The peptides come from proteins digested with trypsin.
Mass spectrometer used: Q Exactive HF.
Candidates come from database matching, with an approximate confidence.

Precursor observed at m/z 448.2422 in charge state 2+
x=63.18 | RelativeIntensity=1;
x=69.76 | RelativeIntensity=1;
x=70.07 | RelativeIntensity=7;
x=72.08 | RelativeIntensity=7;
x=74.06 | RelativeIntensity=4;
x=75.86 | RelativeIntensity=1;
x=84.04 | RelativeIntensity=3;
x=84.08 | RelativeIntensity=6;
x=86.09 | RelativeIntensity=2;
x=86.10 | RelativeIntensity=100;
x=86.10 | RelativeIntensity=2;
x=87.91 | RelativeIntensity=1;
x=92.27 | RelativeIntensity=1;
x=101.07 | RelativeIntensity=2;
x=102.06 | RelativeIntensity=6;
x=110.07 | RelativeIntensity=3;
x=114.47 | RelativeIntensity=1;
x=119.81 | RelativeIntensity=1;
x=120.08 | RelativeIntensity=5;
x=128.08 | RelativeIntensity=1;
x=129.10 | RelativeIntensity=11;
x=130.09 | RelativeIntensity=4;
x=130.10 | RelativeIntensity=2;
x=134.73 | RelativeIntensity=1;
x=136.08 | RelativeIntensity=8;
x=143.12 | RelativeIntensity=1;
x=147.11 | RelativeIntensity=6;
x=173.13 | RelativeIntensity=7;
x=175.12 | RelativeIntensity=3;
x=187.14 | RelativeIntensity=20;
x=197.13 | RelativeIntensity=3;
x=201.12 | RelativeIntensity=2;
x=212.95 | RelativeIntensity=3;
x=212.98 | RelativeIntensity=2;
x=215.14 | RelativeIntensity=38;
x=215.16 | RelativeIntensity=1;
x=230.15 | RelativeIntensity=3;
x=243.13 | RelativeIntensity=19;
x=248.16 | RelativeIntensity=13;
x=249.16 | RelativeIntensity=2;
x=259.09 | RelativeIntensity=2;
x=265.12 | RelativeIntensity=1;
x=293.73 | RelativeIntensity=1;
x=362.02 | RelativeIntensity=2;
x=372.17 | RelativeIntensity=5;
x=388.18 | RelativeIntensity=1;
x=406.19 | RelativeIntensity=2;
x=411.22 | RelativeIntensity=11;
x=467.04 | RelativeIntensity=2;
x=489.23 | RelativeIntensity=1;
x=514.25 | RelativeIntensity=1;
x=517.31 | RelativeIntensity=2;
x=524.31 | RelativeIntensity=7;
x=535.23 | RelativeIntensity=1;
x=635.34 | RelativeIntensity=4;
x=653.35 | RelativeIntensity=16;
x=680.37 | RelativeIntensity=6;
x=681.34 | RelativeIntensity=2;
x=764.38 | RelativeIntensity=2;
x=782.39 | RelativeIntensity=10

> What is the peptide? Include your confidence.
LEELYTK
Probability correct: 0.99

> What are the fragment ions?
147.11 -> y1, 248.16 -> y2, 411.22 -> y3, 524.31 -> y4, 653.35 -> y5, 782.39 -> y6, 243.13 -> b2, 372.17 -> b3, 129.10 -> y1-H2O, 130.09 -> y1-NH3, 230.15 -> y2-H2O, 635.34 -> y5-H2O, 764.38 -> y6-H2O, 215.14 -> a2, 259.09 -> internal-EE, 265.12 -> internal-YT, 406.19 -> internal-ELY, 74.06 -> imm T, 84.04 -> imm E-H2O, 84.08 -> imm K-NH3, 86.10 -> imm L/I, 102.06 -> imm E, 136.08 -> imm Y